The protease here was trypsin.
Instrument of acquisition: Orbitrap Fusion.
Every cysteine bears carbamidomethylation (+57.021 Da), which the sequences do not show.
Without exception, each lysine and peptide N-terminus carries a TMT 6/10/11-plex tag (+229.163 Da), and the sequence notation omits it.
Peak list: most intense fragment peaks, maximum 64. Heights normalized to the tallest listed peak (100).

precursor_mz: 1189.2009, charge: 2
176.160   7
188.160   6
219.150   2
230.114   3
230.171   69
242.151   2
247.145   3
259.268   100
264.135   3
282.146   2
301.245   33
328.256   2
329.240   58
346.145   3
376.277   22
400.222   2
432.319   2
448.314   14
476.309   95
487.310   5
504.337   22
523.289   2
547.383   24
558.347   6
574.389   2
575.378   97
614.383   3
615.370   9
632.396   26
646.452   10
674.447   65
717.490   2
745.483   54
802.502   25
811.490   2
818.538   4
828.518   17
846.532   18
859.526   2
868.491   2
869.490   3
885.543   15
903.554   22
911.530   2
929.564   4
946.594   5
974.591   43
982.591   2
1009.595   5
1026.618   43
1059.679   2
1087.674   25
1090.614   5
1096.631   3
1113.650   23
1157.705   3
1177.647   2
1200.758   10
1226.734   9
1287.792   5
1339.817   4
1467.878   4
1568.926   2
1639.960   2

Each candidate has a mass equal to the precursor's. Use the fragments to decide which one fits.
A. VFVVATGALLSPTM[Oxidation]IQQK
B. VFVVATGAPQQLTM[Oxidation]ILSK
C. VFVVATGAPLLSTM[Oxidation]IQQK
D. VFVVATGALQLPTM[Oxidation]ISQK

Option A.

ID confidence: 0.99
Peaks accounted for: {"376.28": "y1", "504.34": "y2", "632.40": "y3", "1090.61": "y7", "1177.65": "y8", "329.24": "b1", "476.31": "b2", "575.38": "b3", "674.45": "b4", "745.48": "b5", "846.53": "b6", "903.55": "b7", "974.59": "b8", "1087.67": "b9", "1200.76": "b10", "1287.79": "b11", "487.31": "y2-NH3", "614.38": "y3-H2O", "615.37": "y3-NH3", "929.56": "y6-CH4SO", "1026.62": "y7-CH4SO", "1113.65": "y8-CH4SO", "1226.73": "y9-CH4SO", "1339.82": "y10-CH4SO", "1568.93": "y13-CH4SO", "1639.96": "y14-CH4SO", "828.52": "b6-H2O", "885.54": "b7-H2O", "1467.88": "b13-H2O", "301.25": "a1", "448.31": "a2", "547.38": "a3", "646.45": "a4", "717.49": "a5", "818.54": "a6", "946.59": "a8", "1059.68": "a9", "219.15": "internal-FV-CO", "230.11": "internal-ATG", "242.15": "internal-IQ", "247.15": "internal-FV", "346.15": "internal-PTM[Oxidation]", "230.17": "cleaved tag"}